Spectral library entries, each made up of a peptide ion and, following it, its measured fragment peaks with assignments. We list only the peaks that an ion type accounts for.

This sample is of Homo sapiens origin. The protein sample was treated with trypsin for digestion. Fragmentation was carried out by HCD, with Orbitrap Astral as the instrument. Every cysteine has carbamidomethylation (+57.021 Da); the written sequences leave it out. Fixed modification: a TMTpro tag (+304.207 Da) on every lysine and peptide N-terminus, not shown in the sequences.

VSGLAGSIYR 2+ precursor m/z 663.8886
[
(136.075, 39%) immonium Y
(175.118, 82%) y1
(305.215, 20%) cleaved tag
(321.155, 46%) y2-NH3
(329.180, 14%) int SGLA
(376.287, 40%) a1
(404.282, 65%) b1
(548.334, 28%) b3
(654.881, 21%) parent-H2O 2+
(661.419, 31%) b4
(732.457, 18%) b5
(789.477, 18%) b6
(836.461, 18%) y8
(858.499, 19%) b7-H2O
(876.515, 55%) b7
(923.491, 100%) y9
(971.586, 15%) b8-H2O
]
Est. probability: 99%